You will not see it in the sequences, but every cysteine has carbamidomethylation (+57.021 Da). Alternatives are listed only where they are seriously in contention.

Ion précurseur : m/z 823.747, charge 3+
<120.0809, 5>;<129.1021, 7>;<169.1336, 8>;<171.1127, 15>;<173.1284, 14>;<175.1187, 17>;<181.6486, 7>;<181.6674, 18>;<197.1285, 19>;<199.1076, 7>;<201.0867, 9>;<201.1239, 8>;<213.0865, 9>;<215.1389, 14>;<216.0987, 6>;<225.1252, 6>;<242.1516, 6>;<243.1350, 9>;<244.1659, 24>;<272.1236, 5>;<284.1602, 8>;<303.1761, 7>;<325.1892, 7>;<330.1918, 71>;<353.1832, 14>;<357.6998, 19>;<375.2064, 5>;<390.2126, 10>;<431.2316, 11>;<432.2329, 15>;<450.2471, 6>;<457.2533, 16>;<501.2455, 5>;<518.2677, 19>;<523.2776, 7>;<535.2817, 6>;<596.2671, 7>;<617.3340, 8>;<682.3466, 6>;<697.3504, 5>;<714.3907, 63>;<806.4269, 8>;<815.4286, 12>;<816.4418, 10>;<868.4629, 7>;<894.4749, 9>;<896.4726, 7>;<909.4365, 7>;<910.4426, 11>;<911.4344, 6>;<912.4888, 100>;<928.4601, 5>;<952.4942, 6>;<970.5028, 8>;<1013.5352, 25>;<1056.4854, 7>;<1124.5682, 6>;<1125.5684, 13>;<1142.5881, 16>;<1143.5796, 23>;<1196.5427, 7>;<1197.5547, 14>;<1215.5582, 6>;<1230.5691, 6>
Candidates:
1. ELQNENKAEASIETPTPVQSQR, probability 99%
Elemental formula: C102H169N31O40; Calculated monoisotopic mass: 2468.2143 Da; Backbone bonds with an ion: 12 of 21; Protein: Sec-independent protein translocase protein TatA (tatA, P9WGA1); Residues: 45-66; Precursor neutral mass: 2468.219 Da
Annotated peaks: y1 +R 175.1187, y2 +Q 303.1761, y3 +S 390.2126, y4 +Q 518.2677, y5 +V 617.3340, y6 +P 714.3907, y6++ 357.6998, y7 +T 815.4286, y8 +P 912.4888, y9 +T 1013.5352, y10 +E 1142.5881, b2 +EL 243.1350, b9 1056.4854, y4-NH3 501.2455, y6-NH3 697.3504, y8-H2O 894.4749, y10-H2O 1124.5682, y10-NH3 1125.5684, b2-H2O 225.1252, b3-H2O 353.1832, b5-H2O 596.2671, b8-H2O 909.4365, b8-NH3 910.4426, b11-H2O 1196.5427, b11-NH3 1197.5547, a2 215.1389, internal PV-CO 169.1336, internal TP-CO 171.1127, internal SI-CO 173.1284, internal PV 197.1285, internal TP 199.1076, internal AE 201.0867, internal SI 201.1239, internal QS 216.0987, internal LQ 242.1516, internal AEA 272.1236, internal PVQ 325.1892

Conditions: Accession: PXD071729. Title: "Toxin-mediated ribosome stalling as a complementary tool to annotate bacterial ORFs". The sample under study is from Mycobacterium tuberculosis H37Rv. Proteins were cut into peptides with trypsin. Run on Orbitrap Eclipse.